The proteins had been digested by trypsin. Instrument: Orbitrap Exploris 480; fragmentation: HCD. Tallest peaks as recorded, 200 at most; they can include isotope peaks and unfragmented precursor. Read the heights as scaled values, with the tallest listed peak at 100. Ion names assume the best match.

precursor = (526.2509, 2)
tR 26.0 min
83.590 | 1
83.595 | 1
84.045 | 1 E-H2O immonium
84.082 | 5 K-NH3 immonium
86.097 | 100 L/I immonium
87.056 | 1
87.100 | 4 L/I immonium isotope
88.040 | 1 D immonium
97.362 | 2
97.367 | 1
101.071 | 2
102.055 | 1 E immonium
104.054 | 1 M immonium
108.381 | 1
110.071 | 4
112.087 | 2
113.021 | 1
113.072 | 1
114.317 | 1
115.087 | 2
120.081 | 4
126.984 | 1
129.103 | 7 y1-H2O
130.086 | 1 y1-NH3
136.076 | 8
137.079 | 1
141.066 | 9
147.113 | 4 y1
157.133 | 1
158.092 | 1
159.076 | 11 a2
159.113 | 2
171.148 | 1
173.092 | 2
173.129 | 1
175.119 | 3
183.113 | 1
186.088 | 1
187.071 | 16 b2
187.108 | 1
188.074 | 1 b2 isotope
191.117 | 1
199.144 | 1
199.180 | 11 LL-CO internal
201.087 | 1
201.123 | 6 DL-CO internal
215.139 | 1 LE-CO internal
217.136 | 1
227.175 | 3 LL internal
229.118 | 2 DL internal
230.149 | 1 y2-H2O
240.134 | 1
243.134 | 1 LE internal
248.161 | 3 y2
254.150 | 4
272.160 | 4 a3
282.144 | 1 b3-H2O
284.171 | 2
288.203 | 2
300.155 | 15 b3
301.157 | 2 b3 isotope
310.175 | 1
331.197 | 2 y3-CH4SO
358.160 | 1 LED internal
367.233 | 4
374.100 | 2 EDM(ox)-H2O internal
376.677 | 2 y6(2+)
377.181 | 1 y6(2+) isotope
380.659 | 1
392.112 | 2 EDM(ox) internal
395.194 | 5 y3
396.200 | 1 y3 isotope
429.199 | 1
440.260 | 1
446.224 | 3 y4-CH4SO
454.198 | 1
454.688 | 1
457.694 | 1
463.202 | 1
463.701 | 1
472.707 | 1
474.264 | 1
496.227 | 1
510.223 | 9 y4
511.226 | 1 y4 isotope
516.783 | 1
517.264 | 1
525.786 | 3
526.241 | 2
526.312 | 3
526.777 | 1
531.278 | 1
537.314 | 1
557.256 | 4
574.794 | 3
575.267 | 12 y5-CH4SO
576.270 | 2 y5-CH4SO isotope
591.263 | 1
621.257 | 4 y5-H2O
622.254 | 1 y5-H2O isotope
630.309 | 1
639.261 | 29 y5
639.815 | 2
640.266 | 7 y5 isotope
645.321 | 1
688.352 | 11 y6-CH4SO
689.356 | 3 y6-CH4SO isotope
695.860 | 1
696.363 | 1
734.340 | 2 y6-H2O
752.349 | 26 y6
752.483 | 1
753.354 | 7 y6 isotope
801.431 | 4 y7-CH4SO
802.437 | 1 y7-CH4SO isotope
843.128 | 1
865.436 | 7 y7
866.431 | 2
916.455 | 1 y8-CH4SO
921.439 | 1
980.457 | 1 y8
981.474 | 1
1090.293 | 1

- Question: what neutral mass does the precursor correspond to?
  M = (m/z − 1.00728) × 2 = 1050.487 Da.

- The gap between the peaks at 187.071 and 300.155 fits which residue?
  The step is 113.084; leucine or isoleucine (L/I) has residue mass 113.084 and matches it.

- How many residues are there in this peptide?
  Length: 9 residues.

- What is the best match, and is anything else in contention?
  ADLLEDM(ox)TK (near certain)

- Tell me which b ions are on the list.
  b2 and b3.

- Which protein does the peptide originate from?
  ATP synthase subunit alpha (atpA, A1B8N8), residues 478 to 486.

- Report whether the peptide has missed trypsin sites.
  No missed sites.